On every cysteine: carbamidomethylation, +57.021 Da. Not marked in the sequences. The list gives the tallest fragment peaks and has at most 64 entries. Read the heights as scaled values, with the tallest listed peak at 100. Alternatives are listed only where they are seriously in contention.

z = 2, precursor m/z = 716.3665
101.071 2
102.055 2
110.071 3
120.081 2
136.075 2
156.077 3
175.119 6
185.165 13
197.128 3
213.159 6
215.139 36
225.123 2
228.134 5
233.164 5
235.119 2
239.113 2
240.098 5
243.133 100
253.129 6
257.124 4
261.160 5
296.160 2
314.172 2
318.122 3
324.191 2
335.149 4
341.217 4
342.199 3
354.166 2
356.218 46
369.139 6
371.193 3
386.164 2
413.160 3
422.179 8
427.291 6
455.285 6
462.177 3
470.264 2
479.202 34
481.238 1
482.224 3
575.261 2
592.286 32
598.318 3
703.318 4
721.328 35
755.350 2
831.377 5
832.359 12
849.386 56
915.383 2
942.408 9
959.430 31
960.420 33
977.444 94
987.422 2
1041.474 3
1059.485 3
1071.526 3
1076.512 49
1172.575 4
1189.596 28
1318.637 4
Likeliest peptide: LELVQQELGSCR - 99%
Chemical formula: C59H102N18O21S | Precursor mass error: -0.2 ppm | Explained intensity: 89% | Bonds covered: 11 of 11 | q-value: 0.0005
Marked peaks: 101.071 is Q immonium, 102.055 is E immonium, 175.119 is y1, 185.165 is int. LV-CO, 213.159 is int. LV, 215.139 is a2, 225.123 is b2-H2O, 228.134 is int. VQ, 243.133 is b2, 257.124 is int. QQ, 318.122 is y2-NH3, 324.191 is int. ELV-H2O, 335.149 is y2, 341.217 is int. LVQ, 342.199 is int. ELV, 356.218 is b3, 371.193 is int. QEL, 386.164 is int. QQE, 422.179 is y3, 427.291 is a4, 455.285 is b4, 462.177 is y4-NH3, 479.202 is y4, 575.261 is y5-NH3, 592.286 is y5, 703.318 is y6-H2O, 721.328 is y6, 831.377 is y7-H2O, 832.359 is y7-NH3, 849.386 is y7, 959.430 is y8-H2O, 960.420 is y8-NH3, 977.444 is y8, 1059.485 is y9-NH3, 1076.512 is y9, 1172.575 is y10-NH3, 1189.596 is y10, 1318.637 is y11

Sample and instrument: enzyme=trypsin. The spectra were recorded on Orbitrap Fusion Lumos.